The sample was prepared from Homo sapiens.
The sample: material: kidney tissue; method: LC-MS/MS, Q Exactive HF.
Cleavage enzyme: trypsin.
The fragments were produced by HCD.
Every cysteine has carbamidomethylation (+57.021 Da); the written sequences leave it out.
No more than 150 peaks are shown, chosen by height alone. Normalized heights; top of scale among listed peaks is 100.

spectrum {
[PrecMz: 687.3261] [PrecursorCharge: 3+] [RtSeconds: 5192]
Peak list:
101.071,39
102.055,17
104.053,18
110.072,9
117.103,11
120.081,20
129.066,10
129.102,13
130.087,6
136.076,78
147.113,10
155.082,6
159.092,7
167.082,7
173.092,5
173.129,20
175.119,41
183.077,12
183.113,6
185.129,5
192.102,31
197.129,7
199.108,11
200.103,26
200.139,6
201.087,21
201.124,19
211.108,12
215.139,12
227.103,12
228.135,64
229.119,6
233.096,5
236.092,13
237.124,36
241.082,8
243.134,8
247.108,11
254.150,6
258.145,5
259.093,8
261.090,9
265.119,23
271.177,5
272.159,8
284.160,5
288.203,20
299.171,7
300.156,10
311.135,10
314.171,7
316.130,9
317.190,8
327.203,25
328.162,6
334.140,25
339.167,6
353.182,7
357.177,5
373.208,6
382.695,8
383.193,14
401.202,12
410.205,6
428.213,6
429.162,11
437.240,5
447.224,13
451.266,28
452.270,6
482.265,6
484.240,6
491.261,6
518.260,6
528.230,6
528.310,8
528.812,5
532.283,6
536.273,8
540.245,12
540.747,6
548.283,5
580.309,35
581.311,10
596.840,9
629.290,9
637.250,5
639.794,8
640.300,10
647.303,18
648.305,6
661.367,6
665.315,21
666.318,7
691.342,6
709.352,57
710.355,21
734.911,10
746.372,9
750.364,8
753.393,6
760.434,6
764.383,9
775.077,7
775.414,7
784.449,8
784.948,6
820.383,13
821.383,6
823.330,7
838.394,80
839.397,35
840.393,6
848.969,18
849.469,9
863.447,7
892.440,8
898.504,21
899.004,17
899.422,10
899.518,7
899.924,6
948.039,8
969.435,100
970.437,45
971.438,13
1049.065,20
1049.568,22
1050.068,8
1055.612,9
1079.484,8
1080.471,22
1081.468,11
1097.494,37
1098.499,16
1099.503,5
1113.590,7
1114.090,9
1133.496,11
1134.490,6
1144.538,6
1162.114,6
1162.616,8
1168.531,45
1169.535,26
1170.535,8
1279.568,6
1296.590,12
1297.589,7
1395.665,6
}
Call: YTSIAEVQAQMEEEYLR [99%]
Modifications: none | Mass error: -0.2 ppm | Explained intensity: 68% | Backbone bonds with an ion: 13 of 16 | Species: Homo sapiens | Order taken from the database: Y1-T2, S3-A5
Interpreted peaks: y7 (969.435); y6 (838.394); imm. Y (136.076); int(VQ) (228.135); y5 (709.352); y7 iso1 (970.437); y9 (1168.531); y1 (175.119); imm. Q (101.071); y8 (1097.494); a2 (237.124); y6 iso1 (839.397); y4 (580.309); y3 (451.266); y9 iso1 (1169.535); int(QA) (200.103); b3-H2O (334.140); b2 (265.119); y8-NH3 (1080.471); b6 (665.315); y5 iso1 (710.355); int(AE) (201.087); y2 (288.203); int(SI-CO) (173.129); int(SI) (201.124); b6-H2O (647.303); imm. M (104.053); imm. E (102.055); y8 iso1 (1098.499); b4-H2O (447.224); y7 iso2 (971.438); y6-H2O (820.383); y8-H2O++ (540.245); int(EV-H2O) (211.108); int(SIAE) (401.202); int(AE-H2O) (183.077); y10 (1296.590); b2-H2O (247.108); y8-NH3 iso1 (1081.468); int(AEV) (300.156); y4 iso1 (581.311); y10-H2O++ iso1 (640.300); b7 (764.383); b7-H2O (746.372); int(ME) (261.090); int(EE-H2O) (241.082); y8-H2O (1079.484); y10-H2O++ (639.794); y9 iso2 (1170.535); int(SIA) (272.159); int(EE) (259.093); b5 (536.273); b8 (892.440); y10 iso1 (1297.589); b6 iso1 (666.318); int(IAE) (314.171); int(VQA) (299.171); int(QAQ) (328.162); int(EVQ-H2O) (339.167); int(SI-H2O) (183.113); y3 iso1 (452.270); y8-H2O++ iso1 (540.747); int(AEVQ) (428.213); y10-NH3 (1279.568); y6 iso2 (840.393); int(EV) (229.119); b6-H2O iso1 (648.305); b5-H2O (518.260); y5-H2O (691.342); y11 (1395.665); int(VQ-CO) (200.139); int(SIA-H2O) (254.150); int(TSIA) (373.208); y6-H2O iso1 (821.383); int(IA) (185.129); y8 iso2 (1099.503); y2-NH3 (271.177); int(ME-CO) (233.096); int(EVQ) (357.177); int(AE-CO) (173.092)